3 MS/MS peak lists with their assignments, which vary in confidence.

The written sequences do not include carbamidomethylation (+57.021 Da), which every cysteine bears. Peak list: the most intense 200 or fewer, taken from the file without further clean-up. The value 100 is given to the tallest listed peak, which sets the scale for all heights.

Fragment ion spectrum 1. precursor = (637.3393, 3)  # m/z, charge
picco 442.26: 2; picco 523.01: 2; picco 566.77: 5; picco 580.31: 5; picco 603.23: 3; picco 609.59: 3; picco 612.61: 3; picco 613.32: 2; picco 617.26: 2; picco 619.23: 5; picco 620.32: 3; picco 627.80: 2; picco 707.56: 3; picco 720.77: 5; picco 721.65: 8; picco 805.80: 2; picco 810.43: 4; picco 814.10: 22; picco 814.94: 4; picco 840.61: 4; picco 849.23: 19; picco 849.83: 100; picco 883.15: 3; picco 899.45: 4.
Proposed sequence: LVAWSQSVADILDLDHK
Confidence in the match: highly likely, 90%
Runners-up: none in contention
Modified residues: none
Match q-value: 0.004
Peak labels:
566.77,y15 3+
720.77,y13 2+
814.10,y14 2+ or b15 2+
849.83,y15 2+

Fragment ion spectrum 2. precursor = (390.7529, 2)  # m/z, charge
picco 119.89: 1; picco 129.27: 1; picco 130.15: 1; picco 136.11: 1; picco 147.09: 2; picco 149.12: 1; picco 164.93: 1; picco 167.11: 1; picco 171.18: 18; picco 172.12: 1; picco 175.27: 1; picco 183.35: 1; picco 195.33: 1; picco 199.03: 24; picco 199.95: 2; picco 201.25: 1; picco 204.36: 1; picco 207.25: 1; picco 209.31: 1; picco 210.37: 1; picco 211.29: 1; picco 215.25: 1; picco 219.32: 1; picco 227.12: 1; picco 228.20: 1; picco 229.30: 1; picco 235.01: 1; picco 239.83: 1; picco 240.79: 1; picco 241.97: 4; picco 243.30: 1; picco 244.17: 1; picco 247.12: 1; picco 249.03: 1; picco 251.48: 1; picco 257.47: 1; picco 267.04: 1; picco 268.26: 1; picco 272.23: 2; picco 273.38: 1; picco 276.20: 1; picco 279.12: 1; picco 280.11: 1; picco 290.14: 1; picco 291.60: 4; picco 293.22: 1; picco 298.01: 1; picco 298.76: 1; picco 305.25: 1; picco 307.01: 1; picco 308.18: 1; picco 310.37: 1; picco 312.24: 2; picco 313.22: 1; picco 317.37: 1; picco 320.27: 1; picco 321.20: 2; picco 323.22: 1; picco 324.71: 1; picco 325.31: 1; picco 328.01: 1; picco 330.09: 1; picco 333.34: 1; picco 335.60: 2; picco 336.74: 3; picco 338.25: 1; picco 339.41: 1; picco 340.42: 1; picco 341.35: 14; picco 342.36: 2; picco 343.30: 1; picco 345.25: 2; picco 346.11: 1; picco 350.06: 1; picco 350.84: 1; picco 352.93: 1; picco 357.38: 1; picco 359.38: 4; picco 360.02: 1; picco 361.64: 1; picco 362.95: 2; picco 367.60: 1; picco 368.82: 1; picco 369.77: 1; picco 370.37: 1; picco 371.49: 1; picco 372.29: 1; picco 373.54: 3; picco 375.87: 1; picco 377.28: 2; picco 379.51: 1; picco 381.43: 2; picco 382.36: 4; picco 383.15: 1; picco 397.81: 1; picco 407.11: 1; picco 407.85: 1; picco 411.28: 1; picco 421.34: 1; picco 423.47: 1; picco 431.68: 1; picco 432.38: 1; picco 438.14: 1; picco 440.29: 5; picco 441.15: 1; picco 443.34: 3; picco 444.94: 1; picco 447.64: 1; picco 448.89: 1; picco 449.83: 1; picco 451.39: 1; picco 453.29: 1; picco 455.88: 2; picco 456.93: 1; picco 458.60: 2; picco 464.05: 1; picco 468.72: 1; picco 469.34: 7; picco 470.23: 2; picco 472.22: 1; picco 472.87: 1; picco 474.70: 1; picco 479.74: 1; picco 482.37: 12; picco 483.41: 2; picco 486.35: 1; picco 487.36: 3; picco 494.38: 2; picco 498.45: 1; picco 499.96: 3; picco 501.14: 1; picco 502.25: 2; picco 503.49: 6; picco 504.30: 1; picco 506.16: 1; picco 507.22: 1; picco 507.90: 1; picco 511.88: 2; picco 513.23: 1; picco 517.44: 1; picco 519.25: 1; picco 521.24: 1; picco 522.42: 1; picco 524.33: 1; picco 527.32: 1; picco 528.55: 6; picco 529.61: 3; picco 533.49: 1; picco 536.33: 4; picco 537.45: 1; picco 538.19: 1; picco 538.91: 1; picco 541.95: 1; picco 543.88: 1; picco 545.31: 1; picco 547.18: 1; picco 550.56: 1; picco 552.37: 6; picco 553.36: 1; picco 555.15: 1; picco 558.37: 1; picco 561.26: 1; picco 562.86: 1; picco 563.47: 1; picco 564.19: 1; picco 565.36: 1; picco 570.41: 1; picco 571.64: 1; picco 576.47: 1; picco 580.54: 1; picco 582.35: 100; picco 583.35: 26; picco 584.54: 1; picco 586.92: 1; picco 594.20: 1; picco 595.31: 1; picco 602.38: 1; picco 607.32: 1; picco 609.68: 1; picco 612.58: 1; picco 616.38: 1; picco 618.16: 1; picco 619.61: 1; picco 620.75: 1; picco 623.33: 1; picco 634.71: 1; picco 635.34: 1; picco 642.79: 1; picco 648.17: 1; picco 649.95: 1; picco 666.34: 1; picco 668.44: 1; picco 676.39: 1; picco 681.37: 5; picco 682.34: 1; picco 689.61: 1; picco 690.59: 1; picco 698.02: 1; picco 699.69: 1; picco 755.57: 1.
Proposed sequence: VVLQPPK
Confidence in the match: more likely than not, 80%
Runners-up: none in contention
Peak labels:
171.18,a2
199.03,b2
312.24,b3
341.35,y3 or y6 2+
440.29,b4
441.15,b4 13C
469.34,y4
470.23,y4 13C
582.35,y5
583.35,y5 13C
681.37,y6
682.34,y6 13C

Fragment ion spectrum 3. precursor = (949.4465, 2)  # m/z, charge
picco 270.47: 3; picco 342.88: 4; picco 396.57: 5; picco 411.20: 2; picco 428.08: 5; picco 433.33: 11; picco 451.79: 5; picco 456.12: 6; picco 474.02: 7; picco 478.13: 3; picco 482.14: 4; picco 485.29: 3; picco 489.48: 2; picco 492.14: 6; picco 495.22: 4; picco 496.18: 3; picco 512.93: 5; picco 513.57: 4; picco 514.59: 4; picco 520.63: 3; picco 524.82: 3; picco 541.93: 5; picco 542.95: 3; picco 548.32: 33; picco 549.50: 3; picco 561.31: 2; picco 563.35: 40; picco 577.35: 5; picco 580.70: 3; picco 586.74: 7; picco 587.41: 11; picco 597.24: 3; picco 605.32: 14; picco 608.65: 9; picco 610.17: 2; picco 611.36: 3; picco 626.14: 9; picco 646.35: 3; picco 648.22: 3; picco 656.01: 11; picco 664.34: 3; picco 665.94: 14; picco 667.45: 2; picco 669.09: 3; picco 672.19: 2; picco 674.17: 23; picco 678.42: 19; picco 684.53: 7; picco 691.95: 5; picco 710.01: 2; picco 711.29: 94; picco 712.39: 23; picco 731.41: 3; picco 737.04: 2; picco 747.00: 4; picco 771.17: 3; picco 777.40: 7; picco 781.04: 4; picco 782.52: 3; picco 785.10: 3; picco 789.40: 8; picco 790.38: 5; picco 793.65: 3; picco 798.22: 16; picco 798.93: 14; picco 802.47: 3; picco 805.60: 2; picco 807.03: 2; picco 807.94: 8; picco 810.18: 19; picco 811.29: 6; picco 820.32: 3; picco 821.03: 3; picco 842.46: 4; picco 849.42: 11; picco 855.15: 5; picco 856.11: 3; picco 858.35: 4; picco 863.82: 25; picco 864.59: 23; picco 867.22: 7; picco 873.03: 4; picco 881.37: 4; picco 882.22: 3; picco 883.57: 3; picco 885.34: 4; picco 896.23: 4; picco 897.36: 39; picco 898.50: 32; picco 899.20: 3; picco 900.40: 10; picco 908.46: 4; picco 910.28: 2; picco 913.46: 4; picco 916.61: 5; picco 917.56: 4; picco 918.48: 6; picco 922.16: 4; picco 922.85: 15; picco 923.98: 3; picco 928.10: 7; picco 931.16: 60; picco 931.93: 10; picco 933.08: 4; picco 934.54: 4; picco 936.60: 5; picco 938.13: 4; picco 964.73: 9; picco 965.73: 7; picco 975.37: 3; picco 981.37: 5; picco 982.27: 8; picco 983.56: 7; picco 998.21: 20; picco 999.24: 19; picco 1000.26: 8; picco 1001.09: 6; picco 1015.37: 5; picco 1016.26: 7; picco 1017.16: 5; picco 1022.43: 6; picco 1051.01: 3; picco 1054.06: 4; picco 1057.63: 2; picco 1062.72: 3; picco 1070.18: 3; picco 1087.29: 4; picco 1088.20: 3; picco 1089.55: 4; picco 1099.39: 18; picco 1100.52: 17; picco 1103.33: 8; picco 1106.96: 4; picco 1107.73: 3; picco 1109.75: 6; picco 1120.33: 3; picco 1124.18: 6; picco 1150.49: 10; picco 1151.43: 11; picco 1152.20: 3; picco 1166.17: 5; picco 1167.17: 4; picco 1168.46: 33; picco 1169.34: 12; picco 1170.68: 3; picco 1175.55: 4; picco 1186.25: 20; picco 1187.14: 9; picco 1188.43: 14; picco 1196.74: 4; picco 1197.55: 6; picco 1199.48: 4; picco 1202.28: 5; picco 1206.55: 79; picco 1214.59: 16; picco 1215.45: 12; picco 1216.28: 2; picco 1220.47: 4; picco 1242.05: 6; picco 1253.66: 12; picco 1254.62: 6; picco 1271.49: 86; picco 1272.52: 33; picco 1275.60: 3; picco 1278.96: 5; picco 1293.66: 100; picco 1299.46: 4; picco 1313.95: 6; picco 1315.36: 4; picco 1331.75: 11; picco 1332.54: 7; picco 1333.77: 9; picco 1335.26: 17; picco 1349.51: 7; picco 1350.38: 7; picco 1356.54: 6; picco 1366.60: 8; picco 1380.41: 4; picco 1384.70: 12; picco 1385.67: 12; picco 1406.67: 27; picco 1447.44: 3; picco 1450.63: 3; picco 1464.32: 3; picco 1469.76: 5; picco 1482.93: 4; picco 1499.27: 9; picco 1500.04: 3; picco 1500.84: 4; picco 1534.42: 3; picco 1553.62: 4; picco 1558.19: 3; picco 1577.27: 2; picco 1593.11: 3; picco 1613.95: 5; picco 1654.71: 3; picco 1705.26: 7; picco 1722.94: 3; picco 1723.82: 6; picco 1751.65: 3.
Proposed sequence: EAGSFISPSGTSVDGPSFR
Confidence in the match: almost certain, 99%
Runners-up: none in contention
Modified residues: none
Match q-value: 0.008
Peak labels:
563.35,y5
577.35,a6
587.41,b6-H2O
605.32,b6
664.34,a7
674.17,b7-H2O
678.42,y6
789.40,b8
849.42,y17 2+
1206.55,y12
1275.60,y13-H2O
1293.66,y13
1406.67,y14
1723.82,b18

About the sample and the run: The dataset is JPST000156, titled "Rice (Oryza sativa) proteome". The sample was taken from Oryza sativa. The peptides come from proteins digested with trypsin. MS/MS acquired on LTQ Orbitrap. MS2 resolution: low (0.5 m/z tolerance).